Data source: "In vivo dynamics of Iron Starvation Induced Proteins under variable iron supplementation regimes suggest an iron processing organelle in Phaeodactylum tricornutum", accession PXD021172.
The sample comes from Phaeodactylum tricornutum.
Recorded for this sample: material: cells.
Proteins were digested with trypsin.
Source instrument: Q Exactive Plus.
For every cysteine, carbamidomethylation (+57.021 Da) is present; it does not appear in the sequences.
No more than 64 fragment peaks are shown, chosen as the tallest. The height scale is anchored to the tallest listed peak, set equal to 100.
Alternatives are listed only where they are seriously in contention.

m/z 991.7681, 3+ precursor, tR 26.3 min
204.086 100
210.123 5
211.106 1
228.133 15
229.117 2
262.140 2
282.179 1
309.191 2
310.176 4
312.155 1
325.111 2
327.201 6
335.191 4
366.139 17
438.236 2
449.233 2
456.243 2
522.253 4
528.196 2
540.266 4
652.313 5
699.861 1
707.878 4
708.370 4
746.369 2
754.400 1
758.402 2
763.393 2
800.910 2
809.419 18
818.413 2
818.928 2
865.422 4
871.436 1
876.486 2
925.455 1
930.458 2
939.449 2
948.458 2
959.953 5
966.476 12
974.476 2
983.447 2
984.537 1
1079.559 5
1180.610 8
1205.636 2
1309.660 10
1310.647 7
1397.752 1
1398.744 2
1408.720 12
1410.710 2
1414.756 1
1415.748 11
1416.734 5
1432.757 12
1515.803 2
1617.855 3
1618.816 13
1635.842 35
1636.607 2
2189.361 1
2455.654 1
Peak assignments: 335.191 = y3 | 449.233 = y4 | 763.393 = y7 | 1205.636 = y11 | 228.133 = b2 | 327.201 = b3 | 456.243 = b4 | 984.537 = b9 | 746.369 = y7-NH3 | 210.123 = b2-H2O | 211.106 = b2-NH3 | 309.191 = b3-H2O | 310.176 = b3-NH3 | 438.236 = b4-H2O | 540.266 = b5-NH3 | 754.400 = b7-NH3 | 204.086 = HexNAc oxonium | 366.139 = HexHexNAc oxonium | 528.196 = Hex2HexNAc oxonium | 1432.757 = Y0 | 1635.842 = Y1 | 229.117 = internal VE
Plausible peptides:
* QVVETLTNVN[Glycan:HexNAc2Hex7]STK (probable)
Modified residues: an N-glycan of composition HexNAc2Hex7 on N10; Elemental formula: C118H201N19O68; Mass error: -1.0 ppm; Matched intensity: 56%; Bond coverage: 6 of 12; Organism: Phaeodactylum tricornutum; Order not shown by the fragments: Q1-V2, T5-L6, T7-V9, S11-K13